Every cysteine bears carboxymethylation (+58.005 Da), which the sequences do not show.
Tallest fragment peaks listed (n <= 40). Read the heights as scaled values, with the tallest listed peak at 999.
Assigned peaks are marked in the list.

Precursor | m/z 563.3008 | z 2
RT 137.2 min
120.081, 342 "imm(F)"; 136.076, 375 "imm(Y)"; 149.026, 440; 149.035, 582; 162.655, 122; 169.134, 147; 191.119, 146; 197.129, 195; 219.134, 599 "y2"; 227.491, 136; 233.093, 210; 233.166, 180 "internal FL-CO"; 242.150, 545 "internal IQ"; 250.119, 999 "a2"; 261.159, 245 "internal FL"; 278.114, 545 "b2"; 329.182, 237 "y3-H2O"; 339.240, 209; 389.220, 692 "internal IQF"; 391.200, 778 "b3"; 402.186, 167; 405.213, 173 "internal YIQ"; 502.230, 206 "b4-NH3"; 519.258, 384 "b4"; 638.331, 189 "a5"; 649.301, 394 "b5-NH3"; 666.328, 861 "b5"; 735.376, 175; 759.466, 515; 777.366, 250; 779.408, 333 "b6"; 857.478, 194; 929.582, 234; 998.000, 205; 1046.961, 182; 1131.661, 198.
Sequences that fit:
1. NYIQFLQIS, 99%
Mods: none
Chemical formula: C53H80N12O15
Calculated monoisotopic mass: 1124.5866 Da
Intensity explained: 65%
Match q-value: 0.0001
Protein: SH3 domain-containing protein 19 (SH3D19, Q5HYK7)
Order not shown by the fragments: N1-Y2, I8-S9

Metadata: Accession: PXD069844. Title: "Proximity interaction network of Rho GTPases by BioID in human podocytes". Biological source: Homo sapiens. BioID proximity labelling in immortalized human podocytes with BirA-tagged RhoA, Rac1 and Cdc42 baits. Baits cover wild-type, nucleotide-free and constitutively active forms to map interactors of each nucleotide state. The sample: material: immortalized podocytes, streptavidin pulldown; treatment: BioID bait Rac1; genotype: nucleotide-free mutant. Digest: trypsin. Instrument: Orbitrap Fusion.